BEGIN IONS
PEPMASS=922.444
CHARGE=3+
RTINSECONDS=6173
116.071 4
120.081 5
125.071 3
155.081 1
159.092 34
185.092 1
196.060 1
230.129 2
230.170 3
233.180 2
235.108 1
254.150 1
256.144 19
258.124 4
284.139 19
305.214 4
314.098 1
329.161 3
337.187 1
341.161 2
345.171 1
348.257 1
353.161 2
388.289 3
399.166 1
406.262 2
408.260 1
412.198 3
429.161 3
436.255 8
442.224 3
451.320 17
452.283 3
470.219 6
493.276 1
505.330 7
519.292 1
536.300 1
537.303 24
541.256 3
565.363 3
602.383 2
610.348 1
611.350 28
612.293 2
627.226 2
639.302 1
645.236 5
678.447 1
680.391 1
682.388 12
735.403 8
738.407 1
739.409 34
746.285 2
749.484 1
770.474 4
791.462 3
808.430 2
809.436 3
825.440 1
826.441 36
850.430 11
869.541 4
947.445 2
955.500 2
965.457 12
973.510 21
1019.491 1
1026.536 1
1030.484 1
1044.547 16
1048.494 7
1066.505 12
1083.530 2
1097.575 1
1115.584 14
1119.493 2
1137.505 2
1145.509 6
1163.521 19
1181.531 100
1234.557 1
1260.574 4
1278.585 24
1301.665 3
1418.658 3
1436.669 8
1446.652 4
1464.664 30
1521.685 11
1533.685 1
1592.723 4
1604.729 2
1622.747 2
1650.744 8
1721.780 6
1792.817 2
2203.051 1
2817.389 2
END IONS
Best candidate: (tmtpro)-MTPTDDTDPWWAAFSGAC(cam)K(tmtpro)
Posterior probability: 99%
Share of listed intensity explained: 83%
Cleavages seen: 17 of 18
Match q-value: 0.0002
Labelled peaks: {"F immonium": 120.081, "W immonium": 159.092, "WA-CO internal": 230.129, "FS internal": 235.108, "PW-CO internal": 256.144, "WA internal": 258.124, "PW internal": 284.139, "cleaved tag": 305.214, "WAA internal": 329.161, "DPW internal": 399.166, "a1+": 408.260, "PTDD internal": 429.161, "b1+": 436.255, "y1+": 451.320, "PWW internal": 470.219, "b2-H2O+": 519.292, "b2+": 537.303, "PWWA internal": 541.256, "y2+": 611.350, "PWWAA internal": 612.293, "PTDDTD internal": 645.236, "y3+": 682.388, "b4+": 735.403, "y4+": 739.409, "y5-H2O+": 808.430, "y5+": 826.441, "b5+": 850.430, "b6-H2O+": 947.445, "y6-H2O+": 955.500, "b6+": 965.457, "y6+": 973.510, "y7-H2O+": 1026.536, "y7+": 1044.547, "b7-H2O+": 1048.494, "b7+": 1066.505, "y8-H2O+": 1097.575, "y8+": 1115.584, "b8-H2O+": 1163.521, "b8+": 1181.531, "b9-H2O+": 1260.574, "b9+": 1278.585, "y9+": 1301.665, "a10+": 1436.669, "b10-H2O+": 1446.652, "b10+": 1464.664, "a11+": 1622.747, "b11+": 1650.744, "b12+": 1721.780, "b13+": 1792.817}

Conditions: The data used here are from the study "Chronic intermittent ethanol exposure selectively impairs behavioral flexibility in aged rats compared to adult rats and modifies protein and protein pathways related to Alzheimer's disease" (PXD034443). Source species: Rattus norvegicus. Peptides were produced with trypsin as the protease. The spectra were recorded on Q Exactive HF.